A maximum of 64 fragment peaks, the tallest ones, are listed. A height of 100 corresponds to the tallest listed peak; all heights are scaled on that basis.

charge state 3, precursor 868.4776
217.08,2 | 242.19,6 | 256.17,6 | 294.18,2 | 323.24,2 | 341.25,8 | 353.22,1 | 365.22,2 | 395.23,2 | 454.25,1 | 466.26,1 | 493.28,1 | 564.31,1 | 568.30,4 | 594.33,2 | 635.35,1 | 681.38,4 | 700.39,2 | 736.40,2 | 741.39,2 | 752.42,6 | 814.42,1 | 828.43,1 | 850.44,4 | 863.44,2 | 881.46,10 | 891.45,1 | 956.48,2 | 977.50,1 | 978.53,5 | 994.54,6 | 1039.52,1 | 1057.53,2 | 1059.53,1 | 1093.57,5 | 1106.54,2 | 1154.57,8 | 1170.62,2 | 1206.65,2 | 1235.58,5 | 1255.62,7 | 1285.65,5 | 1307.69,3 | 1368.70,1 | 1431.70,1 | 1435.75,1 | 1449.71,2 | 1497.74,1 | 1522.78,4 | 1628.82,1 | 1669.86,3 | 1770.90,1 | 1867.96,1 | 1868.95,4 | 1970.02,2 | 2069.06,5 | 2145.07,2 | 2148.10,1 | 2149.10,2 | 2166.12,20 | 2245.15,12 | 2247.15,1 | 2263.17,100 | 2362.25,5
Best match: LKVPPSIAQFSQTLDKNTAAQAFK (prob. 99%)
PTMs: none | Formula: C118H191N31O35 | Calculated mass: 2602.4119 Da | Intensity explained: 68% | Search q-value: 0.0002 | Measured neutral mass: 2602.411 Da
What each peak is:
217.08,2 <none> | 242.19,6 <b2> | 256.17,6 <none> | 294.18,2 <y2> | 323.24,2 <b3-H2O> | 341.25,8 <b3> | 353.22,1 <none> | 365.22,2 <y3> | 395.23,2 <internal-PPSI> | 454.25,1 <none> | 466.26,1 <internal-PPSIA> | 493.28,1 <y4> | 564.31,1 <y5> | 568.30,4 <none> | 594.33,2 <internal-PPSIAQ> | 635.35,1 <y6> | 681.38,4 <none> | 700.39,2 <none> | 736.40,2 <y7> | 741.39,2 <none> | 752.42,6 <none> | 814.42,1 <none> | 828.43,1 <none> | 850.44,4 <y8> | 863.44,2 <none> | 881.46,10 <none> | 891.45,1 <none> | 956.48,2 <none> | 977.50,1 <none> | 978.53,5 <y9> | 994.54,6 <none> | 1039.52,1 <none> | 1057.53,2 <none> | 1059.53,1 <none> | 1093.57,5 <y10> | 1106.54,2 <none> | 1154.57,8 <none> | 1170.62,2 <none> | 1206.65,2 <y11> | 1235.58,5 <none> | 1255.62,7 <none> | 1285.65,5 <none> | 1307.69,3 <y12> | 1368.70,1 <none> | 1431.70,1 <none> | 1435.75,1 <y13> | 1449.71,2 <none> | 1497.74,1 <none> | 1522.78,4 <y14> | 1628.82,1 <none> | 1669.86,3 <y15> | 1770.90,1 <none> | 1867.96,1 <none> | 1868.95,4 <y17> | 1970.02,2 <none> | 2069.06,5 <y19> | 2145.07,2 <none> | 2148.10,1 <y20-H2O> | 2149.10,2 <y20-NH3> | 2166.12,20 <y20> | 2245.15,12 <y21-H2O> | 2247.15,1 <none> | 2263.17,100 <y21> | 2362.25,5 <y22>
Probably co-isolated: SELEKLNYEELTC(cam)LEAINHAAR/3 at m/z 868.43, with 217.08 b2; 454.25 y4; 568.30 y5; 681.38 y6; 700.39 b6; 752.42 y7; 881.46 y8; 977.50 b8; 994.54 y9; 1106.54 b9; 1154.57 y10; 1235.58 b10; 1255.62 y11; 1368.70 y12; 1449.71 b12; 1497.74 y13; 2145.07 y18

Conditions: The biological material was derived from Candida albicans. The study develops mass spectrometry and bioinformatics pipelines to detect low-level amino acid misincorporation across the Candida albicans proteome. It compares a wild-type strain with an engineered strain that misincorporates leucine at high levels at CUG codons. Each lysate was split into 8 gel fractions, and the fractions were reinjected using exclusion lists. Sample details: strain: T0; genotype: wild type; material: cells; medium: YPD; time: exponential phase (OD 1.0-1.5). Peptides were generated by digestion with trypsin. These spectra were measured on Q Exactive.